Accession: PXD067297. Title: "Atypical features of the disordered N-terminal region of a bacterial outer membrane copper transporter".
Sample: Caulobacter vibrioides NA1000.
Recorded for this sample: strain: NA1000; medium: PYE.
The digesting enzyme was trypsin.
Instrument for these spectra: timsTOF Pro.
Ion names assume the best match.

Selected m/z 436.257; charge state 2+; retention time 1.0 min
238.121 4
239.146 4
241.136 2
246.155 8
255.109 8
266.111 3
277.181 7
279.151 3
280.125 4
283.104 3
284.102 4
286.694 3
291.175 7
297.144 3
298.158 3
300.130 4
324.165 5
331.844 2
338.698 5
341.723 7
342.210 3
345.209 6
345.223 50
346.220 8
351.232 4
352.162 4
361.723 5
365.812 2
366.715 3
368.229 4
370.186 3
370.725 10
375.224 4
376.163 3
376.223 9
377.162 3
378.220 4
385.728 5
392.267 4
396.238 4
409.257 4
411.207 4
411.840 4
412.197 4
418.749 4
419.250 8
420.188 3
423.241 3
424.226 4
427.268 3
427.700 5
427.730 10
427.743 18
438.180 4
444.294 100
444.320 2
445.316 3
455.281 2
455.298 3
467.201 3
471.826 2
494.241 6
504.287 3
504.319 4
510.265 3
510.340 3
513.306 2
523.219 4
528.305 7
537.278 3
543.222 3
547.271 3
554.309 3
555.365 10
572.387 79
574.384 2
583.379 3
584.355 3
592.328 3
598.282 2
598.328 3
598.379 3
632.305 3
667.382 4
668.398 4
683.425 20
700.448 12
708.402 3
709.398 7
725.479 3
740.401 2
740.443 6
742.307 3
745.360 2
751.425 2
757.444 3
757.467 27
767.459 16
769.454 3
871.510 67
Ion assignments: 444.294 -> y4 | 572.387 -> y5 | 871.510 -> precursor | 345.223 -> y3 | 757.467 -> y7 | 683.425 -> y6-NH3 | 427.743 -> precursor-NH3^2 | 700.448 -> y6 | 370.725 -> y7-NH3^2 | 555.365 -> y5-NH3 | 246.155 -> y2 | 740.443 -> y7-NH3 | 300.130 -> b3 | 342.210 -> y6-NH3^2 | 510.265 -> b5-NH3 | 286.694 -> y5^2 | 283.104 -> b3-NH3 | 427.268 -> y4-NH3 | 455.298 -> internal QKVV
Leading candidate: NGQKVVAR [99%]
Mods: none | Molecular formula: C36H66N14O11 | Calculated mass: 870.5035 Da | Backbone bonds with an ion: 6 of 7 | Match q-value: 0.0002 | Neutral mass: 870.499 Da